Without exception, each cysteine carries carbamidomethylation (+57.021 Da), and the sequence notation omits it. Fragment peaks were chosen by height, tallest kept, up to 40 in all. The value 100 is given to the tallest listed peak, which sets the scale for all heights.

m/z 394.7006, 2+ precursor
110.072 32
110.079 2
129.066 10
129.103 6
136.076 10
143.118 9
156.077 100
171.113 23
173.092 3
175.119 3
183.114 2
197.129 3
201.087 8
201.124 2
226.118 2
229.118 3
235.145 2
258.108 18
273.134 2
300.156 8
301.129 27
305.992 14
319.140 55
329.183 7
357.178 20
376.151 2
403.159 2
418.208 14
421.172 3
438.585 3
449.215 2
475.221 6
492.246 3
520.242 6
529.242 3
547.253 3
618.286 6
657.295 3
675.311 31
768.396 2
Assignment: IGAEVYH, 50%; alternatively LGAEVYH, 50%
I/L variants: identical fragment masses.
Observed mass: 787.387 Da
Fragment ions, assuming the first: 156.08 = y1 | 319.14 = y2 | 110.07 = Imm-H | 675.31 = y6 | 301.13 = y2-H2O | 171.11 = b2 | 357.18 = int(GAEV) | 258.11 = int(GAE) | 418.21 = y3 | 129.07 = int(GA) | 136.08 = Imm-Y | 143.12 = a2 | 201.09 = int(AE) | 300.16 = int(AEV) | 618.29 = y5 | 547.25 = y4 | 529.24 = y4-H2O | 173.09 = int(AE-CO) | 229.12 = int(EV) | 657.30 = y6-H2O | 201.12 = int(EV-CO)

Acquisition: Sample organism: Homo sapiens. For these spectra the fragmentation method was HCD.